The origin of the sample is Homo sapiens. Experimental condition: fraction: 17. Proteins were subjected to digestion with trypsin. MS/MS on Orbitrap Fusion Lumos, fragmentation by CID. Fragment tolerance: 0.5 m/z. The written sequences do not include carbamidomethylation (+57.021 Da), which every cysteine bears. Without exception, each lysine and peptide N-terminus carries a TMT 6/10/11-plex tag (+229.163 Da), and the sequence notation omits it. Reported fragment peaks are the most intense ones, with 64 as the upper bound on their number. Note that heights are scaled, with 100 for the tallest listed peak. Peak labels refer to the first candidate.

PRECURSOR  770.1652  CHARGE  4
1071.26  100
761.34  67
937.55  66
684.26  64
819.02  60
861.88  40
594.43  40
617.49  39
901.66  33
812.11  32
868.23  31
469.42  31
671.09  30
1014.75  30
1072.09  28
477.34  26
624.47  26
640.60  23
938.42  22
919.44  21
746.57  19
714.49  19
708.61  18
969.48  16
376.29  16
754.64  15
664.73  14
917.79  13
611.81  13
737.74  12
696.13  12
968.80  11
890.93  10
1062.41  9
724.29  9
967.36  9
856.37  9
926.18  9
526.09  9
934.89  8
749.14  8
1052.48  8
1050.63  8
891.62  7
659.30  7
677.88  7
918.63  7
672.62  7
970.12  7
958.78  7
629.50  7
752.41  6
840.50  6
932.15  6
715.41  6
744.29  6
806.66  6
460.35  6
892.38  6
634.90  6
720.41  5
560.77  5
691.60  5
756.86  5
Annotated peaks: 376.29 y1 +K; 477.34 y2 +T; 624.47 y3 +F; 937.55 y6 +PDT; 469.42 y6²⁺; 1050.63 y7 +L; 526.09 y7²⁺; 696.13 b11²⁺; 746.57 b12²⁺ +T; 812.11 b13²⁺ +M; 890.93 b15²⁺ +GT; 934.89 b16²⁺ +S; 1014.75 b17²⁺ +C; 1071.26 b18²⁺ +L; 919.44 y6-H2O; 720.41 b5-H2O; 938.42 y6 isotope
Possible peptides:
  LRPAAAPLEELTMGTSCLPDTFTK, 90%
Formula: C130[13C]8H227N31[15N]2O41S2
Mass error: -0.8 ppm
Intensity explained: 36%
Cleavages seen: 10 of 23
Protein: General transcription factor 3C polypeptide 1 (GTF3C1, Q12789)
Position in protein: 1688-1711
Precursor neutral mass: 3076.632 Da
Order not shown by the fragments: L1-L11, G14-T15, P19-T21